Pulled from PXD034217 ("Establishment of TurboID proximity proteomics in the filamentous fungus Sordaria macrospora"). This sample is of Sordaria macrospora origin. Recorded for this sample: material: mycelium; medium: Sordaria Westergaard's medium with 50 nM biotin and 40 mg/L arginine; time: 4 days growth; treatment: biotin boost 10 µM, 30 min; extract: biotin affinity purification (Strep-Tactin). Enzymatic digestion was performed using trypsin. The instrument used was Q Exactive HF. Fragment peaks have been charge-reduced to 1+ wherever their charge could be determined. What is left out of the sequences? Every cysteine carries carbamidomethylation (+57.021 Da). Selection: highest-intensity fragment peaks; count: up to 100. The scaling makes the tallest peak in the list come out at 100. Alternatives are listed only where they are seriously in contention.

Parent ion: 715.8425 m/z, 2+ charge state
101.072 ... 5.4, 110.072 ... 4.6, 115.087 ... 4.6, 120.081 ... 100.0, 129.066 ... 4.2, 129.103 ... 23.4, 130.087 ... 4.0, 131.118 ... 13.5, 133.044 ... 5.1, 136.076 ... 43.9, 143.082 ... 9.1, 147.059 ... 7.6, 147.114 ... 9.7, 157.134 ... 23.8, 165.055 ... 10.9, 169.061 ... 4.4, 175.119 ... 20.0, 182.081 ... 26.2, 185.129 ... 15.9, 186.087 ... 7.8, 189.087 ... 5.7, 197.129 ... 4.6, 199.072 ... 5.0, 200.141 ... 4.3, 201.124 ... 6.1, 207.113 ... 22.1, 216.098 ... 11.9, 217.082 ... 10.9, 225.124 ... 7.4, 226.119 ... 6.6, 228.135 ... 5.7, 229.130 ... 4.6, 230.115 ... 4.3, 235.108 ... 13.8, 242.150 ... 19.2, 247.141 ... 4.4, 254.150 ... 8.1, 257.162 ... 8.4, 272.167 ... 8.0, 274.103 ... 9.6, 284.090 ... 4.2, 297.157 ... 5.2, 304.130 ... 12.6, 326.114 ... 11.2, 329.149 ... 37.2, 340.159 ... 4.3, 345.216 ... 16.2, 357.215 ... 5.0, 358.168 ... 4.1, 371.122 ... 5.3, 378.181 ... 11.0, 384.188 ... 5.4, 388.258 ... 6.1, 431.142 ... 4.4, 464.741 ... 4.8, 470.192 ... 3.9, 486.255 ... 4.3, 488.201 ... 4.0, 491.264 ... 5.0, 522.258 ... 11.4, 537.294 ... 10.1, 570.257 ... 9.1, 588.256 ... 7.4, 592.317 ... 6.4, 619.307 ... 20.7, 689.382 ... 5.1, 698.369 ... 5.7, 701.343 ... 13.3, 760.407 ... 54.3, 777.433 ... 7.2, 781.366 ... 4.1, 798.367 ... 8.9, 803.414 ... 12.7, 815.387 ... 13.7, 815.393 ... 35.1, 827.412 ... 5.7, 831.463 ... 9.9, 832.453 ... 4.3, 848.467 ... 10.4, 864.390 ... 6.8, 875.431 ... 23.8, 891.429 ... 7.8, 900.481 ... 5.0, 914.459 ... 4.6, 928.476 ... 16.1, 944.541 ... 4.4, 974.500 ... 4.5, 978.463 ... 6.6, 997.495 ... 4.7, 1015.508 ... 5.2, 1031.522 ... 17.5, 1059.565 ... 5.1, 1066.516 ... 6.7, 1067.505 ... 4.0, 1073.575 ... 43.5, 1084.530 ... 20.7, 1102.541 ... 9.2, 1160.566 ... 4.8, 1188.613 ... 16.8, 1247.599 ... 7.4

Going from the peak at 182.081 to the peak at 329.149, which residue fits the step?
The peaks are 147.068 apart, matching phenylalanine (F) with residue mass 147.068.

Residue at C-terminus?
That is tyrosine (Y).

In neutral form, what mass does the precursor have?
By the relation M = (m/z − 1.00728) × 2, M is 1429.670 Da.

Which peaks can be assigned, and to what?
| m/z | ion |
|---|---|
| 101.072 | imm. Q |
| 120.081 | imm. F |
| 136.076 | imm. Y |
| 182.081 | y1 |
| 329.149 | y2 |
| 357.215 | b3 |
| 464.741 | b8++ |
| 486.255 | b4 |
| 701.343 | b6 |
| 798.367 | b7-NH3 |
| 815.387 | b7 |
| 900.481 | a8 |
| 928.476 | b8 |
| 997.495 | b9-H2O |
| 1015.508 | b9 |
| 1084.530 | b10-H2O |
| 1102.541 | b10 |

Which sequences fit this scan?
KVEESQNISSFY
Match confidence: 0.99

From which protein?
nitric oxide dioxygenase (SMACR_05696, A0A8S8ZP45), residues 162 to 173.

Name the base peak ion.
m/z 120.081 corresponds to imm. F, i.e. the immonium ion of phenylalanine.

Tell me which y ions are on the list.
y1 and y2.